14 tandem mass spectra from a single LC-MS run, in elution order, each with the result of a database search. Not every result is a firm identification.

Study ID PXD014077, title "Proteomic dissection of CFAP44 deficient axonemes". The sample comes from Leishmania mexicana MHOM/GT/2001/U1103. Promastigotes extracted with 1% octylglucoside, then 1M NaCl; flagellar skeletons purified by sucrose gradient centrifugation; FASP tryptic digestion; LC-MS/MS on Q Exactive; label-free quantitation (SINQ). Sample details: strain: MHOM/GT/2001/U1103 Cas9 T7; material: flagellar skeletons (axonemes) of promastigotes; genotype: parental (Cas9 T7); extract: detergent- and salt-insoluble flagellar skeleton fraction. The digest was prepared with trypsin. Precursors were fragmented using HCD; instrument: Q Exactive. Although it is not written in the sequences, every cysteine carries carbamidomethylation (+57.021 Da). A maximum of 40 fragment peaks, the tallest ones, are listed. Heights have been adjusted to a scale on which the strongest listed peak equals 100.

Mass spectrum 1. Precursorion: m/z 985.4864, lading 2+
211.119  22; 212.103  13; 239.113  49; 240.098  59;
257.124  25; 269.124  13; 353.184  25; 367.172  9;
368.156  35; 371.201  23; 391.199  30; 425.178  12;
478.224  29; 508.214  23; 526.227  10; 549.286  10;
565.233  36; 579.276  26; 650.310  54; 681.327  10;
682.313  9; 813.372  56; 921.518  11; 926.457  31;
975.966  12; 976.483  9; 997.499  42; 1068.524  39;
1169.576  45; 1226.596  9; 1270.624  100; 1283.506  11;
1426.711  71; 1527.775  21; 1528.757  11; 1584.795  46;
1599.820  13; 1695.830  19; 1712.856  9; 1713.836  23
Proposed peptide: QQQGTGVTTAALYATSTDR as its M+1 isotope
ID confidence: 0.99
Protein match: Uncharacterized protein (LMXM_34_0670, E9B5U7)
Identified fragments:
211.119  22 ?; 212.103  13 ?; 239.113  49 b2-H2O; 240.098  59 b2-NH3;
257.124  25 b2; 269.124  13 ?; 353.184  25 ?; 367.172  9 b3-H2O;
368.156  35 b3-NH3; 371.201  23 ?; 391.199  30 y3; 425.178  12 b4-NH3;
478.224  29 y4; 508.214  23 ?; 526.227  10 b5-NH3; 549.286  10 ?;
565.233  36 ?; 579.276  26 y5; 650.310  54 y6; 681.327  10 b7-H2O;
682.313  9 b7-NH3; 813.372  56 y7; 921.518  11 ?; 926.457  31 y8;
975.966  12 precursor-H2O(2+); 976.483  9 precursor-NH3(2+); 997.499  42 y9; 1068.524  39 y10;
1169.576  45 y11; 1226.596  9 ?; 1270.624  100 y12; 1283.506  11 ?;
1426.711  71 y14; 1527.775  21 y15; 1528.757  11 ?; 1584.795  46 y16;
1599.820  13 ?; 1695.830  19 y17-NH3; 1712.856  9 y17; 1713.836  23 ?

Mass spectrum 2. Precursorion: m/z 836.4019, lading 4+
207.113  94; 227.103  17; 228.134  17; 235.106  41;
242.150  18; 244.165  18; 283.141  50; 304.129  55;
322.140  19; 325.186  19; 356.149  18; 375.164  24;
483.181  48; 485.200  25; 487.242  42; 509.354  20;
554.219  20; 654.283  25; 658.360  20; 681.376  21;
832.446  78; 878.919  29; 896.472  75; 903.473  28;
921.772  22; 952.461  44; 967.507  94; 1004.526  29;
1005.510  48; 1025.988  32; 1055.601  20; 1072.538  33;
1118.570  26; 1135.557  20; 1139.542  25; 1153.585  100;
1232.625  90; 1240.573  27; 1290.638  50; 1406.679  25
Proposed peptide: SFSASTPGQSDGGLFFANSGHHWAGGTAAGHLGR
ID confidence: 0.90
Protein match: BRCT domain-containing protein (LMXM_17_0410, E9AR10)
Identified fragments:
207.113  94 a2; 227.103  17 ?; 228.134  17 internal-GGL; 235.106  41 b2;
242.150  18 ?; 244.165  18 ?; 283.141  50 internal-PGQ; 304.129  55 b3-H2O;
322.140  19 b3; 325.186  19 ?; 356.149  18 ?; 375.164  24 b4-H2O;
483.181  48 ?; 485.200  25 internal-PGQSD; 487.242  42 ?; 509.354  20 ?;
554.219  20 ?; 654.283  25 ?; 658.360  20 ?; 681.376  21 y7;
832.446  78 ?; 878.919  29 y18(2+); 896.472  75 y10; 903.473  28 ?;
921.772  22 ?; 952.461  44 y19(2+); 967.507  94 y11; 1004.526  29 ?;
1005.510  48 ?; 1025.988  32 y20(2+); 1055.601  20 ?; 1072.538  33 ?;
1118.570  26 ?; 1135.557  20 y12-H2O; 1139.542  25 y23(2+); 1153.585  100 y12;
1232.625  90 ?; 1240.573  27 y25(2+); 1290.638  50 y13; 1406.679  25 ?

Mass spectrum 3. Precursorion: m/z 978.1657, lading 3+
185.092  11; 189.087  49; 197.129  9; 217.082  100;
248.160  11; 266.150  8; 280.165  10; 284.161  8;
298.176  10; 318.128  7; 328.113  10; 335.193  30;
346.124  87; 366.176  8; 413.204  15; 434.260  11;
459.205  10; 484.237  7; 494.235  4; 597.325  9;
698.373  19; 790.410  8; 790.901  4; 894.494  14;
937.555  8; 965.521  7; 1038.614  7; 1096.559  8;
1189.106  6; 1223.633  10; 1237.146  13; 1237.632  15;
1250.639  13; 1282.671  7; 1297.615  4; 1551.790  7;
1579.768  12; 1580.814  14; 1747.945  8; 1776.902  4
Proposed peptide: SEELPSVEAENQVRLPGMAPVTYVSTK as its M+1 isotope
ID confidence: 0.45
Also possible: SEELPSVEAEN(+0.98)QVRLPGMAPVTYVSTK (0.30); SEELPSVEAENQ(+0.98)VRLPGMAPVTYVSTK (0.15)
Identified fragments (best match):
185.092  11 internal-PS; 189.087  49 a2; 197.129  9 internal-PV; 217.082  100 b2;
248.160  11 y2; 266.150  8 internal-PSV-H2O; 280.165  10 internal-LPS-H2O; 284.161  8 internal-PSV;
298.176  10 internal-LPS; 318.128  7 a3; 328.113  10 b3-H2O; 335.193  30 y3;
346.124  87 b3; 366.176  8 ?; 413.204  15 internal-PSVE; 434.260  11 y4;
459.205  10 b4; 484.237  7 internal-PSVEA; 494.235  4 ?; 597.325  9 y5;
698.373  19 y6; 790.410  8 ?; 790.901  4 ?; 894.494  14 y8;
937.555  8 ?; 965.521  7 y9; 1038.614  7 ?; 1096.559  8 y10;
1189.106  6 ?; 1223.633  10 ?; 1237.146  13 y23(2+); 1237.632  15 ?;
1250.639  13 y12; 1282.671  7 ?; 1297.615  4 ?; 1551.790  7 ?;
1579.768  12 ?; 1580.814  14 ?; 1747.945  8 ?; 1776.902  4 ?

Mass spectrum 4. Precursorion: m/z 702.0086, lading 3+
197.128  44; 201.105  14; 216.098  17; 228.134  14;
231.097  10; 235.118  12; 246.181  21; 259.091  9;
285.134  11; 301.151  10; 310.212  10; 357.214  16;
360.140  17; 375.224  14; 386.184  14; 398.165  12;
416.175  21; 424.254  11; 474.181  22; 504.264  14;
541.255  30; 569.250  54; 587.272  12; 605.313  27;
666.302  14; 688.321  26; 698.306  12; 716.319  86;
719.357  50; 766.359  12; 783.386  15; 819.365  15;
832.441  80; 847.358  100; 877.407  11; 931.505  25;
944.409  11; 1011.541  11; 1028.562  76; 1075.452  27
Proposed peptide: TAQMHFMPMPVLNTEEVK as its M+1 isotope
ID confidence: 0.99
Protein match: Uncharacterized protein (LMXM_27_1950, E9AZ99)
Identified fragments:
197.128  44 internal-PV; 201.105  14 ?; 216.098  17 internal-NT; 228.134  14 internal-LN;
231.097  10 internal-TE; 235.118  12 ?; 246.181  21 y2; 259.091  9 internal-EE;
285.134  11 internal-HF; 301.151  10 b3; 310.212  10 internal-PVL; 357.214  16 y3-H2O;
360.140  17 internal-MPM; 375.224  14 y3; 386.184  14 ?; 398.165  12 ?;
416.175  21 internal-MHF; 424.254  11 internal-PVLN; 474.181  22 internal-NTEE; 504.264  14 y4;
541.255  30 a5; 569.250  54 b5; 587.272  12 ?; 605.313  27 y5;
666.302  14 ?; 688.321  26 a6; 698.306  12 b6-H2O; 716.319  86 b6;
719.357  50 y6; 766.359  12 ?; 783.386  15 ?; 819.365  15 a7;
832.441  80 y7; 847.358  100 b7; 877.407  11 ?; 931.505  25 y8;
944.409  11 b8; 1011.541  11 y9-NH3; 1028.562  76 y9; 1075.452  27 b9

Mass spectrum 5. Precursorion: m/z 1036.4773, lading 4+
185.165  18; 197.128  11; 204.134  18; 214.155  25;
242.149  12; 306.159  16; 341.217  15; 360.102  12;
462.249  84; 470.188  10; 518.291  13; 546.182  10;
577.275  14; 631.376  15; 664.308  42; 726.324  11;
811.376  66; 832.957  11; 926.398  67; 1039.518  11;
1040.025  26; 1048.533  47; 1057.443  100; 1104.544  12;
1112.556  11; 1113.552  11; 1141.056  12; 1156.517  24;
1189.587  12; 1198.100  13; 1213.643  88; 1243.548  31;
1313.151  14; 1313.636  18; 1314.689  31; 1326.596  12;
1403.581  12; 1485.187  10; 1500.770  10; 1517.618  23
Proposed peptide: QIVELLRENANLRDANMDQGNTEGGCSVMDFSDGVMR as its M+1 isotope
ID confidence: 0.95
Protein match: C2 domain-containing protein (LMXM_33_2540, E9B545)
Identified fragments:
185.165  18 ?; 197.128  11 ?; 204.134  18 ?; 214.155  25 a2;
242.149  12 b2; 306.159  16 y2; 341.217  15 b3; 360.102  12 ?;
462.249  84 y4; 470.188  10 ?; 518.291  13 ?; 546.182  10 ?;
577.275  14 y5; 631.376  15 ?; 664.308  42 y6; 726.324  11 ?;
811.376  66 y7; 832.957  11 b14(2+); 926.398  67 y8; 1039.518  11 b18-H2O(2+);
1040.025  26 b18-NH3(2+); 1048.533  47 b18(2+); 1057.443  100 y9; 1104.544  12 ?;
1112.556  11 b19(2+); 1113.552  11 ?; 1141.056  12 b20(2+); 1156.517  24 y10;
1189.587  12 b21-NH3(2+); 1198.100  13 b21(2+); 1213.643  88 ?; 1243.548  31 y11;
1313.151  14 b23(2+); 1313.636  18 ?; 1314.689  31 ?; 1326.596  12 ?;
1403.581  12 y12; 1485.187  10 b27-NH3(2+); 1500.770  10 ?; 1517.618  23 y14

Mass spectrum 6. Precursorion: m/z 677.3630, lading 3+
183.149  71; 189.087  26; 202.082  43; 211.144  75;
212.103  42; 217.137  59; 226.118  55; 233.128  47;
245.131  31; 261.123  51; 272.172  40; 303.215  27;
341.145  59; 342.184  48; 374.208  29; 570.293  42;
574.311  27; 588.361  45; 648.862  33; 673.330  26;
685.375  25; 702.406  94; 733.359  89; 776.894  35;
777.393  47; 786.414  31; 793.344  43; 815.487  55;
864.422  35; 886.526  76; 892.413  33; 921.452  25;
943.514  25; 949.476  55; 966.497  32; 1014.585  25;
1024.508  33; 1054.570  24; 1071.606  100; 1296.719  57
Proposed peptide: YPLMIDPQGQALNWVRK as its M+1 isotope
ID confidence: 0.99
Protein match: Dynein heavy chain, cytoplasmic (LMXM_25_0980, E9AXH6)
Identified fragments:
183.149  71 internal-PL-CO; 189.087  26 ?; 202.082  43 ?; 211.144  75 internal-PL;
212.103  42 ?; 217.137  59 internal-LM-CO; 226.118  55 internal-PQ; 233.128  47 a2;
245.131  31 internal-LM; 261.123  51 b2; 272.172  40 ?; 303.215  27 y2;
341.145  59 internal-DPQ; 342.184  48 internal-PLM; 374.208  29 b3; 570.293  42 internal-PLMID;
574.311  27 ?; 588.361  45 y4; 648.862  33 y11(2+); 673.330  26 ?;
685.375  25 y5-NH3; 702.406  94 y5; 733.359  89 b6; 776.894  35 ?;
777.393  47 ?; 786.414  31 ?; 793.344  43 ?; 815.487  55 y6;
864.422  35 ?; 886.526  76 y7; 892.413  33 ?; 921.452  25 ?;
943.514  25 ?; 949.476  55 ?; 966.497  32 ?; 1014.585  25 y8;
1024.508  33 ?; 1054.570  24 y9-NH3; 1071.606  100 y9; 1296.719  57 y11

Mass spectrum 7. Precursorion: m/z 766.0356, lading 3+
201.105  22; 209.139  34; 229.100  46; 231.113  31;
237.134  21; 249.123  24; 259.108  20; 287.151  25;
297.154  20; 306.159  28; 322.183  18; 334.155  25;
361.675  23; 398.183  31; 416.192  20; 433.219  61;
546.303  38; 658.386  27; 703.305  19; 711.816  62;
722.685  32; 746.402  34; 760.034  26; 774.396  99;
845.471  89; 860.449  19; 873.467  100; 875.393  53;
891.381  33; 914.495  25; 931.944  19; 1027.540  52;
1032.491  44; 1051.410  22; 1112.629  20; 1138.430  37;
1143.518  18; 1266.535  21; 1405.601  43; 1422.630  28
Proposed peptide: EFRLPMVPGLSCGEEMMRR as its M+1 isotope
ID confidence: 0.90
Protein match: DM10 domain-containing protein (LMXM_27_0870, E9AYY9)
Identified fragments:
201.105  22 internal-PM-CO; 209.139  34 ?; 229.100  46 internal-PM; 231.113  31 ?;
237.134  21 ?; 249.123  24 a2; 259.108  20 b2-H2O; 287.151  25 ?;
297.154  20 y4(2+); 306.159  28 ?; 322.183  18 b5(2+); 334.155  25 ?;
361.675  23 y5(2+); 398.183  31 ?; 416.192  20 b3-NH3; 433.219  61 b3;
546.303  38 b4; 658.386  27 ?; 703.305  19 y12-NH3(2+); 711.816  62 y12(2+);
722.685  32 y18(3+); 746.402  34 a6; 760.034  26 ?; 774.396  99 b6;
845.471  89 a7; 860.449  19 ?; 873.467  100 b7; 875.393  53 y15(2+);
891.381  33 y7-NH3; 914.495  25 ?; 931.944  19 y16(2+); 1027.540  52 b9;
1032.491  44 ?; 1051.410  22 y8-NH3; 1112.629  20 ?; 1138.430  37 ?;
1143.518  18 ?; 1266.535  21 ?; 1405.601  43 y12-NH3; 1422.630  28 y12

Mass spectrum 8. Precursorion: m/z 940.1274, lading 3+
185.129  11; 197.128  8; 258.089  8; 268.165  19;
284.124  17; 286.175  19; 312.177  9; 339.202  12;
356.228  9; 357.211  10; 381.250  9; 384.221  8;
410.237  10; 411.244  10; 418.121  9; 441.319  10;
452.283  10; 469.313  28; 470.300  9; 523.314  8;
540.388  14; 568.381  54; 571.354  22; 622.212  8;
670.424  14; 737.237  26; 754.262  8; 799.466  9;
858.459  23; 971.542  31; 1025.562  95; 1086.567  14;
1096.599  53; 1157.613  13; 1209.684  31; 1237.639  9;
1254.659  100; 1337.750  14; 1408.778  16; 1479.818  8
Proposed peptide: KGVAIVPCCGFDCVPADLGNYLVHR as its M+1 isotope
ID confidence: 0.90
Protein match: Saccharopine dehydrogenase NADP binding domain-containing protein (LMXM_28_0380, E9AZJ9)
Identified fragments:
185.129  11 internal-AI; 197.128  8 internal-VP; 258.089  8 internal-PC; 268.165  19 b3-NH3;
284.124  17 internal-PAD; 286.175  19 ?; 312.177  9 y2; 339.202  12 b4-NH3;
356.228  9 b4; 357.211  10 ?; 381.250  9 internal-AIVP; 384.221  8 ?;
410.237  10 ?; 411.244  10 y3; 418.121  9 internal-PCC; 441.319  10 a5;
452.283  10 b5-NH3; 469.313  28 b5; 470.300  9 ?; 523.314  8 ?;
540.388  14 a6; 568.381  54 b6; 571.354  22 ?; 622.212  8 internal-PCCGF;
670.424  14 ?; 737.237  26 internal-PCCGFD; 754.262  8 ?; 799.466  9 ?;
858.459  23 y7; 971.542  31 y8; 1025.562  95 ?; 1086.567  14 y9;
1096.599  53 ?; 1157.613  13 y10; 1209.684  31 ?; 1237.639  9 y11-NH3;
1254.659  100 y11; 1337.750  14 ?; 1408.778  16 ?; 1479.818  8 ?

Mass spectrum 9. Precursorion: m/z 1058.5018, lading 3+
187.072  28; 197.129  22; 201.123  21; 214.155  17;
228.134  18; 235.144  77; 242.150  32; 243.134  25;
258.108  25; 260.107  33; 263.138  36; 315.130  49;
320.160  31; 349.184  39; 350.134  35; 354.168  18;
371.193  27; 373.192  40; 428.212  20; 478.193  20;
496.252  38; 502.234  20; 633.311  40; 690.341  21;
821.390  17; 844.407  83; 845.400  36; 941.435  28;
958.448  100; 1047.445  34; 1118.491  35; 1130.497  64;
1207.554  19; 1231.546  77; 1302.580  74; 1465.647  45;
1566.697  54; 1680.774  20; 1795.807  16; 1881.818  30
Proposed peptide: VYGEQLMQLEVSDITYATGDNPNHFSSR as its M+2 isotope
ID confidence: 0.98
Protein match: Uncharacterized protein (LMXM_34_5080, E9B734)
Identified fragments:
187.072  28 internal-GE; 197.129  22 ?; 201.123  21 ?; 214.155  17 internal-QL-CO;
228.134  18 ?; 235.144  77 a2; 242.150  32 internal-QL; 243.134  25 internal-LE;
258.108  25 internal-EQ; 260.107  33 internal-MQ; 263.138  36 b2; 315.130  49 internal-GEQ;
320.160  31 b3; 349.184  39 y3; 350.134  35 internal-YGE; 354.168  18 ?;
371.193  27 internal-EQL; 373.192  40 internal-QLM; 428.212  20 internal-GEQL; 478.193  20 internal-YGEQ;
496.252  38 y4; 502.234  20 internal-EQLM; 633.311  40 y5; 690.341  21 b6;
821.390  17 b7; 844.407  83 y7; 845.400  36 ?; 941.435  28 ?;
958.448  100 y8; 1047.445  34 ?; 1118.491  35 ?; 1130.497  64 y10;
1207.554  19 ?; 1231.546  77 y11; 1302.580  74 y12; 1465.647  45 y13;
1566.697  54 y14; 1680.774  20 ?; 1795.807  16 ?; 1881.818  30 y17

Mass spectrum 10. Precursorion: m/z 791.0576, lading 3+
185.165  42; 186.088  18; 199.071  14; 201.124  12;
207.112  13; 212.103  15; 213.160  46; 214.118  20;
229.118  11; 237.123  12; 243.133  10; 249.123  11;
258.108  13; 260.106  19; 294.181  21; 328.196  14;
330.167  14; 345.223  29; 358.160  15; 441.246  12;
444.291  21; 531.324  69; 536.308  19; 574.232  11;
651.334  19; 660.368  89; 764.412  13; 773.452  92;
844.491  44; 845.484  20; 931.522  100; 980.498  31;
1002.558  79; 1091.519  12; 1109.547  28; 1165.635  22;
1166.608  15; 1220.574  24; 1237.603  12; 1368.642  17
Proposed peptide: GVVNAEGGFASDTYASALESVGIR as its M+1 isotope
ID confidence: 0.90
Protein match: Uncharacterized protein (LMXM_18_1625, E9ARU7)
Identified fragments:
185.165  42 ?; 186.088  18 internal-NA; 199.071  14 ?; 201.124  12 ?;
207.112  13 ?; 212.103  15 ?; 213.160  46 ?; 214.118  20 internal-VN;
229.118  11 ?; 237.123  12 ?; 243.133  10 internal-LE; 249.123  11 ?;
258.108  13 internal-AEG; 260.106  19 ?; 294.181  21 ?; 328.196  14 y3-NH3;
330.167  14 internal-LES; 345.223  29 y3; 358.160  15 ?; 441.246  12 b5;
444.291  21 y4; 531.324  69 y5; 536.308  19 ?; 574.232  11 ?;
651.334  19 ?; 660.368  89 y6; 764.412  13 ?; 773.452  92 y7;
844.491  44 y8; 845.484  20 ?; 931.522  100 y9; 980.498  31 ?;
1002.558  79 y10; 1091.519  12 ?; 1109.547  28 ?; 1165.635  22 ?;
1166.608  15 ?; 1220.574  24 ?; 1237.603  12 ?; 1368.642  17 ?

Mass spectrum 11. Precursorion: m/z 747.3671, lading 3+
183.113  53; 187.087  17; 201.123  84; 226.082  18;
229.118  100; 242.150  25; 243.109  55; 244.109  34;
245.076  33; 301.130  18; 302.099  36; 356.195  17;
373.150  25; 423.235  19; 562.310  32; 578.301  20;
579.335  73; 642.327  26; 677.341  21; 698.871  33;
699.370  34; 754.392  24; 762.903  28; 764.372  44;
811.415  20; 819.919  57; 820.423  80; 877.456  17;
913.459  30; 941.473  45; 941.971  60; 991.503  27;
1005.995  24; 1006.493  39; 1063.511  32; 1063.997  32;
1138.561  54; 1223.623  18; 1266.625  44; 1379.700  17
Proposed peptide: LDEGWNQIQFNLSDFTRR as its M+1 isotope
ID confidence: 0.70
Also possible: LDEGWN(+0.98)QIQFNLSDFTRR (0.30)
Protein match: CFA20 domain-containing protein (LMXM_21_0380, E9AV05)
Identified fragments (best match):
183.113  53 ?; 187.087  17 ?; 201.123  84 a2; 226.082  18 ?;
229.118  100 b2; 242.150  25 internal-QI; 243.109  55 internal-NQ; 244.109  34 internal-GW;
245.076  33 internal-DE; 301.130  18 internal-WN; 302.099  36 internal-DEG; 356.195  17 internal-NQI;
373.150  25 internal-EGW; 423.235  19 ?; 562.310  32 y4-NH3; 578.301  20 y9(2+);
579.335  73 y4; 642.327  26 y10(2+); 677.341  21 y5-NH3; 698.871  33 y11(2+);
699.370  34 y11(2+) isotope; 754.392  24 y12-NH3(2+); 762.903  28 y12(2+); 764.372  44 y6-NH3;
811.415  20 y13-NH3(2+); 819.919  57 y13(2+); 820.423  80 y13(2+) isotope; 877.456  17 y7-NH3;
913.459  30 ?; 941.473  45 y15(2+); 941.971  60 y15(2+) isotope; 991.503  27 y8-NH3;
1005.995  24 y16(2+); 1006.493  39 y16(2+) isotope; 1063.511  32 y17(2+); 1063.997  32 ?;
1138.561  54 y9-NH3; 1223.623  18 ?; 1266.625  44 y10-NH3; 1379.700  17 y11-NH3

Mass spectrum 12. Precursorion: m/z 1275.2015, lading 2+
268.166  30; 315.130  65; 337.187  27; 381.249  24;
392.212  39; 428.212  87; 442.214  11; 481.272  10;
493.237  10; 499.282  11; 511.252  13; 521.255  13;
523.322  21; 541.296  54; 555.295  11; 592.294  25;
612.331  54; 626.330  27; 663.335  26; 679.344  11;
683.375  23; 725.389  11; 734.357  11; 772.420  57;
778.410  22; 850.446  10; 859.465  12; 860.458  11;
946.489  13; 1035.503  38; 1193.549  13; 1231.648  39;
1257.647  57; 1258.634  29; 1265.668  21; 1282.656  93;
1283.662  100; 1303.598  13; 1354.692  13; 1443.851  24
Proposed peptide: MGTVAVALPVALAAPPAASSPAVAADTK as its M+2 isotope
ID confidence: 0.60
Also possible: something else (0.40)
Identified fragments:
268.166  30 ?; 315.130  65 ?; 337.187  27 ?; 381.249  24 ?;
392.212  39 ?; 428.212  87 ?; 442.214  11 b5-H2O; 481.272  10 ?;
493.237  10 ?; 499.282  11 ?; 511.252  13 ?; 521.255  13 ?;
523.322  21 ?; 541.296  54 ?; 555.295  11 ?; 592.294  25 ?;
612.331  54 ?; 626.330  27 ?; 663.335  26 ?; 679.344  11 ?;
683.375  23 ?; 725.389  11 b8-H2O; 734.357  11 ?; 772.420  57 y8;
778.410  22 ?; 850.446  10 ?; 859.465  12 y9; 860.458  11 ?;
946.489  13 y10; 1035.503  38 ?; 1193.549  13 ?; 1231.648  39 ?;
1257.647  57 ?; 1258.634  29 ?; 1265.668  21 precursor-NH3(2+); 1282.656  93 y14;
1283.662  100 y14 isotope; 1303.598  13 ?; 1354.692  13 ?; 1443.851  24 ?

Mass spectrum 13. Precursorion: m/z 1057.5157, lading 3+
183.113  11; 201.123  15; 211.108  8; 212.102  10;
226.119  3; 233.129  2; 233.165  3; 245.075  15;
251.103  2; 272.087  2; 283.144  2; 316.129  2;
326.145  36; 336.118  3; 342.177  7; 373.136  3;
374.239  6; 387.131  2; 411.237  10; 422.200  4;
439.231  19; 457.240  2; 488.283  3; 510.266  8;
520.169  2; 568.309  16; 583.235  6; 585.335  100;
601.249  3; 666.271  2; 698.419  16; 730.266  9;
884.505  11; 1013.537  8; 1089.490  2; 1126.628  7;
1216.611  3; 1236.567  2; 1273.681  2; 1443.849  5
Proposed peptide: EVDEQM(+15.99)LNVQNKNSSYFIEWIPNNIK as its M+2 isotope
ID confidence: 0.50
Also possible: EVDEQM(+15.99)LNVQNKN(+0.98)SSYFIEWIPNNIK as its M+1 isotope (0.15); EVDEQM(+15.99)LNVQN(+0.98)KNSSYFIEWIPNNIK as its M+1 isotope (0.15); EVDEQM(+15.99)LN(+0.98)VQNKNSSYFIEWIPNNIK as its M+1 isotope (0.10); something else (0.10)
Identified fragments (best match):
183.113  11 ?; 201.123  15 a2; 211.108  8 b2-H2O; 212.102  10 internal-PN;
226.119  3 ?; 233.129  2 ?; 233.165  3 ?; 245.075  15 internal-DE;
251.103  2 internal-SY; 272.087  2 ?; 283.144  2 ?; 316.129  2 internal-EW;
326.145  36 internal-PNN; 336.118  3 ?; 342.177  7 internal-NVQ; 373.136  3 internal-DEQ;
374.239  6 y3; 387.131  2 ?; 411.237  10 ?; 422.200  4 ?;
439.231  19 internal-IPNN; 457.240  2 ?; 488.283  3 y4; 510.266  8 ?;
520.169  2 internal-DEQM(+15.99); 568.309  16 y5-NH3; 583.235  6 b5-H2O; 585.335  100 y5;
601.249  3 b5; 666.271  2 ?; 698.419  16 y6; 730.266  9 b6-H2O;
884.505  11 y7; 1013.537  8 y8; 1089.490  2 ?; 1126.628  7 y9;
1216.611  3 ?; 1236.567  2 ?; 1273.681  2 y10; 1443.849  5 ?

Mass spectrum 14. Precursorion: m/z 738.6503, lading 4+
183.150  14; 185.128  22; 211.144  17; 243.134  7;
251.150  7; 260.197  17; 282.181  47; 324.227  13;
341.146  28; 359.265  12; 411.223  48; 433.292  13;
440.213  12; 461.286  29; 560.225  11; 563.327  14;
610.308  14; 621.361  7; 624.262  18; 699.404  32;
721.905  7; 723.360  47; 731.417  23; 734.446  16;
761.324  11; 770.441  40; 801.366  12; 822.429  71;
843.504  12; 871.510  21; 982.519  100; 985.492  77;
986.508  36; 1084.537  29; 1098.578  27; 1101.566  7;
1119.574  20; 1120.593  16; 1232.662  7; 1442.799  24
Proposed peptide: AIIQHCVYLPALEPLLHPDAPQDVLK as its M+1 isotope
ID confidence: 0.99
Protein match: Sperm-associated antigen 6 (LMXM_20_1400, E9AUS9)
Identified fragments:
183.150  14 internal-LP-CO; 185.128  22 b2; 211.144  17 internal-LP; 243.134  7 internal-LE;
251.150  7 internal-LH; 260.197  17 y2; 282.181  47 internal-LPA; 324.227  13 internal-PLL;
341.146  28 internal-PQD; 359.265  12 y3; 411.223  48 internal-PALE; 433.292  13 ?;
440.213  12 internal-PQDV; 461.286  29 internal-PLLH; 560.225  11 internal-HCVY; 563.327  14 b5;
610.308  14 ?; 621.361  7 internal-PALEPL; 624.262  18 internal-PDAPQD; 699.404  32 y6;
721.905  7 y13(2+); 723.360  47 b6; 731.417  23 ?; 734.446  16 ?;
761.324  11 ?; 770.441  40 y7; 801.366  12 ?; 822.429  71 b7;
843.504  12 ?; 871.510  21 ?; 982.519  100 y9; 985.492  77 b8;
986.508  36 ?; 1084.537  29 ?; 1098.578  27 b9; 1101.566  7 y10-H2O;
1119.574  20 y10; 1120.593  16 ?; 1232.662  7 y11; 1442.799  24 y13